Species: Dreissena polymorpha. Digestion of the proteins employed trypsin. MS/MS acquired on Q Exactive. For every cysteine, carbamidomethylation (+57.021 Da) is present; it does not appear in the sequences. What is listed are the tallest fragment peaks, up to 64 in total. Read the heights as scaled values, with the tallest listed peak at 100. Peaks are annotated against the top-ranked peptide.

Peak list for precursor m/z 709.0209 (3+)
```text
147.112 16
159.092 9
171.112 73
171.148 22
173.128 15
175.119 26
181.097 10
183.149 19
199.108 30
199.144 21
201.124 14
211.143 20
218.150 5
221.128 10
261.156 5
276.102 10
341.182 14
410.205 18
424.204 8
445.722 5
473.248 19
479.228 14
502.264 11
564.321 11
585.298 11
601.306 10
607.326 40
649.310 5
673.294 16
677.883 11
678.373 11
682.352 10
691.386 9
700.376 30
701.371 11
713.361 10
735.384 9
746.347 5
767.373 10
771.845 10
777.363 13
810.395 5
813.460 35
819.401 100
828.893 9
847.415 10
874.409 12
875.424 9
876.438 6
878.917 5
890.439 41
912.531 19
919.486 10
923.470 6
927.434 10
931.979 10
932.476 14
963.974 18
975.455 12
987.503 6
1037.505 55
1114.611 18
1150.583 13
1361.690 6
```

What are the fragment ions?
147.112 is y1, 218.150 is y2, 479.228 is y4, 607.326 is y5, 819.401 is y7, 410.205 is y7(2+), 890.439 is y8, 445.722 is y8(2+), 1037.505 is y9, 1150.583 is y10, 777.363 is y13(2+), 963.974 is y16(2+), 199.108 is b2, 700.376 is b6, 975.455 is b8, 201.124 is y2-NH3, 1361.690 is y12-CH4SO, 931.979 is y16-CH4SO(2+), 181.097 is b2-H2O, 682.352 is b6-H2O, 171.112 is a2, 183.149 is internal PL-CO, 211.143 is internal PL, 276.102 is internal QM(ox), 341.182 is internal PDK, 502.264 is internal PLYQ, 673.294 is internal PDKCTA, 932.476 is y16-CH4SO(2+) isotope

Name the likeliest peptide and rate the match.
{"TPPLYQM(ox)QIFAPDKCTAK": 0.99}

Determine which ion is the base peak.
The ion at m/z 819.401 is y7, corresponding to the last 7 residues (PDKCTAK), charge 1+.

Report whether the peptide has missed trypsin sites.
Yes; the enzyme missed 1, after K14.